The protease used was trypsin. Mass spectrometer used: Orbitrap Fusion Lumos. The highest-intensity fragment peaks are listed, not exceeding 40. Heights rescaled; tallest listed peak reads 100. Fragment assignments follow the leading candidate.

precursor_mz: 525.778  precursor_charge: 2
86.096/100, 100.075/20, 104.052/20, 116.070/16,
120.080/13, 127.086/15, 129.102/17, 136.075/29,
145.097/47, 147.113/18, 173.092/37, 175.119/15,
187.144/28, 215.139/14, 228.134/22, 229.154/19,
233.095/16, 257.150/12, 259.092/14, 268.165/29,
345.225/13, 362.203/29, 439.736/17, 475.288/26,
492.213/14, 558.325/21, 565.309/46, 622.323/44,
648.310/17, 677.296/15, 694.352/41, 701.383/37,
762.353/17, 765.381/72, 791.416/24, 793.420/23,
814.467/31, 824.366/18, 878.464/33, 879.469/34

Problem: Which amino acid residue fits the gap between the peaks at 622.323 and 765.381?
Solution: gap=143.058; residue=glutamate (E) with methylation; residue mass=143.058

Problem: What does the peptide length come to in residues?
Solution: Residues: 10.

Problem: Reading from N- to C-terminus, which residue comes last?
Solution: The residue is lysine (K).

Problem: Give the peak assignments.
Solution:
86.096: immonium L/I
765.381: y7
145.097: a2
622.323: y6
173.092: b2
701.383: y7-CH4SO
879.469: y8 iso1
878.464: y8
814.467: y8-CH4SO
362.203: y4
268.165: b3-H2O
187.144: internal TL-CO
475.288: y5
558.325: y6-CH4SO
104.052: immonium M
229.154: internal LE(+14.02)-CO
147.113: y1
439.736: y8^2
129.102: y1-H2O
215.139: internal TL
257.150: internal LE(+14.02)

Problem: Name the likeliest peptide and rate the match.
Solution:
#1 ATLE(+14.02)M(+15.99)LGSAK - highly likely

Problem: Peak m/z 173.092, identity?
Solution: The signal at m/z 173.092 is annotated b2: the first 2 residues (AT), charge 1+.

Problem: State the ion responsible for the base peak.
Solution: The identity of the m/z 86.096 peak is immonium L/I: the immonium ion of leucine or isoleucine.

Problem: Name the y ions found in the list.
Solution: y1, y4, y5, y6, y7 and y8.

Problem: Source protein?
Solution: Chaperonin GroEL (groL, A0A246EU22), residues 312 to 321; the same sequence is also encoded elsewhere (other genes: 1).